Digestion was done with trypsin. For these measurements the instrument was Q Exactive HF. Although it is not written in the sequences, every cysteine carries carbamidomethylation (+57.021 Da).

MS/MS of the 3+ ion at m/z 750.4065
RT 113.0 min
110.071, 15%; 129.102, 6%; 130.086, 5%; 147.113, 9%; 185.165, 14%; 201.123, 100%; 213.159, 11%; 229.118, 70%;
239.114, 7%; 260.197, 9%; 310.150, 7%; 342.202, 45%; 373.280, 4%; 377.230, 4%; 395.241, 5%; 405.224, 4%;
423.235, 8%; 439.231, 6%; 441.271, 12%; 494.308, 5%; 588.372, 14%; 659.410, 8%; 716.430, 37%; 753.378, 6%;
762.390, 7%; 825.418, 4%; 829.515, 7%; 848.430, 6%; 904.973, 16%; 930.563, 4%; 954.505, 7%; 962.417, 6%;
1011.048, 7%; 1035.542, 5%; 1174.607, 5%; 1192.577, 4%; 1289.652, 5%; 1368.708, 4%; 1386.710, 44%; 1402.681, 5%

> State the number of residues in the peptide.
22 residues long.

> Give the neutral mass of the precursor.
2248.198 Da, calculated as (m/z − 1.00728) × 3.

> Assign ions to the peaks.
  147.113 y1
  260.197 y2
  373.280 y3
  588.372 y6
  659.410 y7
  716.430 y8
  829.515 y9
  930.563 y10
  1289.652 y13
  1386.710 y14
  762.390 y15^2
  848.430 y17^2
  904.973 y18^2
  954.505 y19^2
  1011.048 y20^2
  229.118 b2
  342.202 b3
  441.271 b4
  129.102 y1-18
  130.086 y1-17
  1368.708 y14-18
  753.378 y15-18^2
  1402.681 b13-18
  201.123 a2
  185.165 internal-LV-28
  213.159 internal-LV
  239.114 internal-TH
  310.150 internal-ATH
  423.235 internal-IATH
  110.071 imm. H

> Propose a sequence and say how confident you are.
DILVIATHPDDETLGAGGTLLK (very strong)

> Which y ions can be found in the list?
y1, y2, y3, y6, y7, y8, y9, y10, y13, y14, y15, y17, y18, y19 and y20.

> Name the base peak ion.
The peak at m/z 201.123 is the ion a2, which here means the first 2 residues (DI), charge 1+, minus CO.

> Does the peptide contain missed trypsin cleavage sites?
Count: 0.

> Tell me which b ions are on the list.
b2, b3 and b4.